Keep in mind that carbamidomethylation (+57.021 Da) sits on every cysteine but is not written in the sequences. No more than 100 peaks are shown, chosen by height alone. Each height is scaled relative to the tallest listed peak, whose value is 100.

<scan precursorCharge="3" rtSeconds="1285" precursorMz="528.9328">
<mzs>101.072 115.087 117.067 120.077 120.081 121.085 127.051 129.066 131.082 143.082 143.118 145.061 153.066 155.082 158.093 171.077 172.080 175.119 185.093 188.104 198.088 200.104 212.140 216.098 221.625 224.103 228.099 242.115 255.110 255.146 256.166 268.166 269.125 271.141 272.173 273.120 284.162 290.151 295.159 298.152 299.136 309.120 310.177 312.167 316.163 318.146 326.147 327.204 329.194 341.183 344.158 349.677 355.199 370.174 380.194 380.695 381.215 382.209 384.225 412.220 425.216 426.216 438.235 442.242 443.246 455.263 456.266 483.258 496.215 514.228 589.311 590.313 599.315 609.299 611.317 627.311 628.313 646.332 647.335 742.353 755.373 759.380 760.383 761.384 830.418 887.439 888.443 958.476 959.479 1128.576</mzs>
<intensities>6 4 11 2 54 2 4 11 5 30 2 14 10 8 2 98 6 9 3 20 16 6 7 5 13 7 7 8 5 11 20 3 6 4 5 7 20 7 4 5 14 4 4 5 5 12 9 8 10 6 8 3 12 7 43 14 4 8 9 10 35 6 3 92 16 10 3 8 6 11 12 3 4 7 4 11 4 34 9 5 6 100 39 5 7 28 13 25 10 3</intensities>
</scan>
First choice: GSAGAP[+15.9949]GIAGAP[+15.9949]GFP[+15.9949]GPR
Chance of being right: 0.90
Mods: oxidation on P6, oxidation on P12 and oxidation on P15
Precursor error: +4.6 ppm
Bond coverage: 16 of 17
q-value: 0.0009
Species: Homo sapiens
Observed mass: 1583.777 Da
Marked peaks: 175.119 = y(1) +R, 272.173 = y(2) +P, 329.194 = y(3) +G, 442.242 = y(4) +P[+15.9949], 221.625 = y(4)^2, 589.311 = y(5) +F, 295.159 = y(5)^2, 646.332 = y(6) +G, 759.380 = y(7) +P[+15.9949], 380.194 = y(7)^2, 830.418 = y(8) +A, 887.439 = y(9) +G, 958.476 = y(10) +A, 1128.576 = y(12) +GI, 145.061 = b(2) +GS, 216.098 = b(3) +A, 273.120 = b(4) +G, 344.158 = b(5) +A, 514.228 = b(7) +P[+15.9949]G, 627.311 = b(8) +I, 755.373 = b(10) +AG, 158.093 = y(1)-NH3, 255.146 = y(2)-NH3, 312.167 = y(3)-NH3, 425.216 = y(4)-NH3, 742.353 = y(7)-NH3, 127.051 = b(2)-H2O, 198.088 = b(3)-H2O, 255.110 = b(4)-H2O, 326.147 = b(5)-H2O, 496.215 = b(7)-H2O, 609.299 = b(8)-H2O, 117.067 = a(2), 188.104 = a(3), 316.163 = a(5), 599.315 = a(8), 101.072 = int(AG-CO), 129.066 = int(AG), 143.082 = int(P[+15.9949]G-CO), 155.082 = int(GP), 171.077 = int(P[+15.9949]G), 185.093 = int(AP[+15.9949]), 200.104 = int(AGA), 242.115 = int(GAP[+15.9949]), 284.162 = int(P[+15.9949]GI), 299.136 = int(GAP[+15.9949]G), 318.146 = int(P[+15.9949]GF), 355.199 = int(AP[+15.9949]GI), 412.220 = int(P[+15.9949]GIAG), 483.258 = int(P[+15.9949]GIAGA), 120.081 = Imm-F, 121.085 = Imm-F isotope, 172.080 = int(P[+15.9949]G) isotope, 380.695 = y(7)^2 isotope, 426.216 = y(4)-NH3 isotope, 443.246 = y(4) isotope, 590.313 = y(5) isotope, 628.313 = b(8) isotope, 647.335 = y(6) isotope, 760.383 = y(7) isotope, 761.384 = y(7) 2nd isotope, 888.443 = y(9) isotope, 959.479 = y(10) isotope

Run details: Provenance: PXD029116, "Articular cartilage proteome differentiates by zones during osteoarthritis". The sample derives from Homo sapiens. Laser microdissection of cartilage zones, in situ trypsin digestion with RapiGest, label-free data-dependent LC-MS/MS on Q Exactive with Dionex Ultimate 3000 nanoLC. The sample: material: articular cartilage; extract: superficial zone. Cleavage enzyme: trypsin. The mass spectrometer used for acquisition was Q Exactive.